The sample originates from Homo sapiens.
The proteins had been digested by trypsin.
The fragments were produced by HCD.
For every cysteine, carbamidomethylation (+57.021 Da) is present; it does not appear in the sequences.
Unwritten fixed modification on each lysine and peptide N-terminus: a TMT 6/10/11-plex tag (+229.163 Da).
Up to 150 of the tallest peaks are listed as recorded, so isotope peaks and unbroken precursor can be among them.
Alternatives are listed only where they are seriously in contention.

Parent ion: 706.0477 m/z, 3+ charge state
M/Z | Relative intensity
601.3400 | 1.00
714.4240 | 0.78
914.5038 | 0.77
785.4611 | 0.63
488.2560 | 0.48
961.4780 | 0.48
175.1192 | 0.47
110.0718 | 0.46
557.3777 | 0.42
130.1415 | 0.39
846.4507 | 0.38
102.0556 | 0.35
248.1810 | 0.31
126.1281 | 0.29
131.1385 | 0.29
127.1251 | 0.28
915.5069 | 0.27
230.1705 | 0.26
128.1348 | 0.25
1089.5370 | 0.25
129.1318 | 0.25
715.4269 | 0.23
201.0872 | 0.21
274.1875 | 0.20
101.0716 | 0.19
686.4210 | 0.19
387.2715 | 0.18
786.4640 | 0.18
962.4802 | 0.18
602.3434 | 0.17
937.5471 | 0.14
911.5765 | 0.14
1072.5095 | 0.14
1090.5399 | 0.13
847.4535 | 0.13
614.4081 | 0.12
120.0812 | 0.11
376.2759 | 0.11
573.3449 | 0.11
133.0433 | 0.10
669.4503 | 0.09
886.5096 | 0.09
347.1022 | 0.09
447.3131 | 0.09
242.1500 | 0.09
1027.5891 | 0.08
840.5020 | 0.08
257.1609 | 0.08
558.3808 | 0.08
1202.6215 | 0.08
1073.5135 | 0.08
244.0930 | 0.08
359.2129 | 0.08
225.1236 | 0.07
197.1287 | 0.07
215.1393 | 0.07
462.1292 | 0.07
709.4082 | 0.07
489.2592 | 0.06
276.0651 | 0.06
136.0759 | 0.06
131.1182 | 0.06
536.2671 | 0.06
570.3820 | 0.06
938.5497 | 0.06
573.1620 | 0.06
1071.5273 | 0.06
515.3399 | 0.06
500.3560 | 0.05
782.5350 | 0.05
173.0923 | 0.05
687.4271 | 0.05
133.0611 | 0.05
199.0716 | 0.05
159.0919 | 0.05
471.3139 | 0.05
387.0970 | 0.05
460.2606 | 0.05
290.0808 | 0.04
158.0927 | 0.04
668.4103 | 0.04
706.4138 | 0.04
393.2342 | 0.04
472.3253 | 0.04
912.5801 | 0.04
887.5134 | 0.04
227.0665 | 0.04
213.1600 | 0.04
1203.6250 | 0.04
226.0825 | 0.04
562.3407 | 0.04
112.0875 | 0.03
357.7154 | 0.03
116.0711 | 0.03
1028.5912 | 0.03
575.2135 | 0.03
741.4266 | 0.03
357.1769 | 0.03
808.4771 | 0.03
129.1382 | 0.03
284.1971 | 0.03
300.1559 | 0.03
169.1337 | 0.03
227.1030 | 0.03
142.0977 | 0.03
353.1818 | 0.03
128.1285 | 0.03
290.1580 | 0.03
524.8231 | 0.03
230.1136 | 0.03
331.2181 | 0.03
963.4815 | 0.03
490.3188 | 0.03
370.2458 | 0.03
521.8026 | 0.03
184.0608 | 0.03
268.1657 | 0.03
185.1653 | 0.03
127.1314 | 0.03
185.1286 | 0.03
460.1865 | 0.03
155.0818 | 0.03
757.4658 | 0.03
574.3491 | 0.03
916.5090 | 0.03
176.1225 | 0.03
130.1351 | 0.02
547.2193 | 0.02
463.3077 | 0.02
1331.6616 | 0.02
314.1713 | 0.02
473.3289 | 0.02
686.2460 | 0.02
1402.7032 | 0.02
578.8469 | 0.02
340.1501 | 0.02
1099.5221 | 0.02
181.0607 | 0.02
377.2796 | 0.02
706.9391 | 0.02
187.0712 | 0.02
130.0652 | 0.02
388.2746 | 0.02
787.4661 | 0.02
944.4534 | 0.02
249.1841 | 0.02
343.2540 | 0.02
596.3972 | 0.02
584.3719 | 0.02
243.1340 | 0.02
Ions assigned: 175.1192 (y1 +R), 274.1875 (y2 +V), 387.2715 (y3 +I), 500.3560 (y4 +L), 557.3777 (y5 +G), 686.4210 (y6 +E), 846.4507 (y7 +C), 961.4780 (y8 +D), 1089.5370 (y9 +Q), 1202.6215 (y10 +L), 1331.6616 (y11 +E), 1402.7032 (y12 +A), 359.2129 (b1 +E), 488.2560 (b2 +E), 601.3400 (b3 +L), 714.4240 (b4 +I), 785.4611 (b5 +A), 914.5038 (b6 +E), 1027.5891 (b7 +L), 158.0927 (y1-NH3), 257.1609 (y2-NH3), 370.2458 (y3-NH3), 668.4103 (y6-H2O), 944.4534 (y8-NH3), 1071.5273 (y9-H2O), 1072.5095 (y9-NH3), 536.2671 (y9-H2O²⁺), 331.2181 (a1), 460.2606 (a2), 573.3449 (a3), 757.4658 (a5), 886.5096 (a6), 173.0923 (int(AE-CO)), 185.1286 (int(IA)), 185.1653 (int(IV-CO)), 187.0712 (int(EG)), 201.0872 (int(AE)), 213.1600 (int(IV)), 215.1393 (int(EL-CO)), 225.1236 (int(EL-H2O)), 242.1500 (int(LQ)), 243.1340 (int(EL)), 244.0930 (int(QD)), 276.0651 (int(DC)), 284.1971 (int(GLI)), 290.0808 (int(CE)), 300.1559 (int(EGL)), 314.1713 (int(IAE)), 347.1022 (int(CEG)), 357.1769 (int(LQD)), 460.1865 (int(CEGL)), 462.1292 (int(DCEG)), 101.0716 (immonium Q), 102.0556 (immonium E), 112.0875 (immonium R-NH3), 133.0433 (immonium C(cam)), 230.1705 (whole tag), 126.1281 (tag reporter), 127.1251 (tag reporter), 127.1314 (tag reporter), 128.1285 (tag reporter), 128.1348 (tag reporter), 129.1318 (tag reporter), 129.1382 (tag reporter), 130.1351 (tag reporter), 130.1415 (tag reporter), 131.1385 (tag reporter), 176.1225 (y1 M+1), 388.2746 (y3 M+1), 489.2592 (b2 M+1), 558.3808 (y5 M+1), 574.3491 (a3 M+1), 602.3434 (b3 M+1), 687.4271 (y6 M+1), 715.4269 (b4 M+1), 786.4640 (b5 M+1), 787.4661 (b5 M+2), 847.4535 (y7 M+1), 887.5134 (a6 M+1), 915.5069 (b6 M+1), 916.5090 (b6 M+2), 962.4802 (y8 M+1), 963.4815 (y8 M+2), 1028.5912 (b7 M+1), 1073.5135 (y9-NH3 M+1), 1090.5399 (y9 M+1), 1203.6250 (y10 M+1)
ID: EELIAELQDCEGLIVR (prob. 99%)
Formula: C88[13C]4H155N22[15N]O31S; Precursor error: +6.0 ppm; Explained intensity: 79%; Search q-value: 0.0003; From protein: D-3-phosphoglycerate dehydrogenase (PHGDH, O43175); Residues: 39-54; Precursor neutral mass: 2115.121 Da
Looks chimeric with: ALTVPELTQQVFDAK (3+), giving 376.2759 (y1), 447.3131 (y2), 515.3399 (b3), 562.3407 (y3), 614.4081 (b4), 709.4082 (y4), 808.4771 (y5), 840.5020 (b6)